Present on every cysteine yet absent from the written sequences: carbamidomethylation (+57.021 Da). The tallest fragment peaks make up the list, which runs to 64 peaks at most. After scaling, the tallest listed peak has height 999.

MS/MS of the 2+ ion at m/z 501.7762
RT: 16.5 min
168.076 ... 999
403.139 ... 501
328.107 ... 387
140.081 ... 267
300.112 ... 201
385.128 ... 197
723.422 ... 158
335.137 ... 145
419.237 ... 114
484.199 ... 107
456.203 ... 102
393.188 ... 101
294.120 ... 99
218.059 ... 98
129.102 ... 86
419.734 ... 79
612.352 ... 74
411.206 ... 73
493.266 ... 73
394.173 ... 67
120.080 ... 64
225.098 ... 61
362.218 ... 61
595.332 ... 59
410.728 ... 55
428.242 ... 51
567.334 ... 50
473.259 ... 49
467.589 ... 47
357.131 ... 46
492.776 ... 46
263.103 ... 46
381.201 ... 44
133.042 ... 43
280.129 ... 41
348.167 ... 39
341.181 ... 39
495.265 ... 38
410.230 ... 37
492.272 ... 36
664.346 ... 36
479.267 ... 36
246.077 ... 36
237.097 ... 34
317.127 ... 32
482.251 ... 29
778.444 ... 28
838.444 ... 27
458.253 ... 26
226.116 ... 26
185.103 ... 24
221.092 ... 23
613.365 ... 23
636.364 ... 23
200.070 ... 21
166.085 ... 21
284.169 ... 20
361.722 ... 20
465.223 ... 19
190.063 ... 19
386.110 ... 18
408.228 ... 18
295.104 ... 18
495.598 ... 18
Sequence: SHRTLKNF 99%
Calculated mass: 1001.5407 Da; Explained intensity: 19%; Protein's organism: Homo sapiens
Peak labels:
168.076 ... 999 unassigned
403.139 ... 501 unassigned
328.107 ... 387 unassigned
140.081 ... 267 unassigned
300.112 ... 201 unassigned
385.128 ... 197 unassigned
723.422 ... 158 b6
335.137 ... 145 unassigned
419.237 ... 114 b7²⁺
484.199 ... 107 unassigned
456.203 ... 102 unassigned
393.188 ... 101 unassigned
294.120 ... 99 unassigned
218.059 ... 98 unassigned
129.102 ... 86 unassigned
419.734 ... 79 unassigned
612.352 ... 74 unassigned
411.206 ... 73 unassigned
493.266 ... 73 precursor-NH3²⁺
394.173 ... 67 unassigned
120.080 ... 64 imm(F)
225.098 ... 61 b2
362.218 ... 61 b6²⁺
595.332 ... 59 b5
410.728 ... 55 b7-NH3²⁺
428.242 ... 51 unassigned
567.334 ... 50 a5
473.259 ... 49 unassigned
467.589 ... 47 unassigned
357.131 ... 46 unassigned
492.776 ... 46 precursor-H2O²⁺
263.103 ... 46 y2-NH3
381.201 ... 44 b3
133.042 ... 43 unassigned
280.129 ... 41 y2
348.167 ... 39 unassigned
341.181 ... 39 unassigned
495.265 ... 38 unassigned
410.230 ... 37 b7-H2O²⁺
492.272 ... 36 unassigned
664.346 ... 36 unassigned
479.267 ... 36 unassigned
246.077 ... 36 unassigned
237.097 ... 34 unassigned
317.127 ... 32 unassigned
482.251 ... 29 b4
778.444 ... 28 y6
838.444 ... 27 unassigned
458.253 ... 26 y7²⁺
226.116 ... 26 unassigned
185.103 ... 24 unassigned
221.092 ... 23 unassigned
613.365 ... 23 unassigned
636.364 ... 23 unassigned
200.070 ... 21 unassigned
166.085 ... 21 y1
284.169 ... 20 unassigned
361.722 ... 20 unassigned
465.223 ... 19 b4-NH3
190.063 ... 19 unassigned
386.110 ... 18 unassigned
408.228 ... 18 y3
295.104 ... 18 unassigned
495.598 ... 18 unassigned

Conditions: The origin of the sample is Homo sapiens. Experimental condition: material: tear fluid; extract: endogenous peptides (10 kDa filtrate). No protease step here; the peptides were measured undigested. Fragmentation: HCD; instrument: Orbitrap Eclipse.